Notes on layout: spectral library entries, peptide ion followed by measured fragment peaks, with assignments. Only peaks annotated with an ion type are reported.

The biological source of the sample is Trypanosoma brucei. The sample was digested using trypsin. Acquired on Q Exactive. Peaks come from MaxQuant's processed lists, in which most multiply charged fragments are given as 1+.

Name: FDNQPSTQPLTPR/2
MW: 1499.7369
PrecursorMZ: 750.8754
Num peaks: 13
101.072 4 imm Q
120.081 21 imm F
175.119 14 y1
185.092 3 internal-PS
243.109 9 internal-NQ
263.103 9 b2
272.171 12 y2
377.145 4 b3
498.782 2 y9++
505.207 2 b4
583.358 32 y5
899.492 4 y8
996.548 100 y9
Assignment confidence: 0.99

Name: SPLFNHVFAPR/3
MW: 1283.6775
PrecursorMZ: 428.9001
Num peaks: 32
110.072 28 imm H
120.081 43 imm F
157.097 32 a2
175.119 14 y1
183.149 16 internal-PL-CO
185.092 15 b2
209.141 3 internal-HV-CO
211.144 6 internal-PL
233.165 9 internal-LF-CO
237.134 4 internal-HV
252.110 6 internal-NH
255.146 15 y2-NH3
261.160 5 internal-LF
272.173 11 y2
280.166 3 b3-H2O
343.210 16 y3
399.178 9 internal-FNH
472.257 5 internal-PLFN
490.278 100 y4
498.246 3 internal-FNHV
512.260 4 internal-LFNH
589.347 41 y5
609.315 25 internal-PLFNH
696.349 7 b6
726.405 38 y6
823.421 6 y7-NH3
840.450 26 y7
970.489 16 y8-NH3
987.517 27 y8
1083.575 10 y9-NH3
1100.601 34 y9
1197.655 10 y10
Assignment confidence: 0.99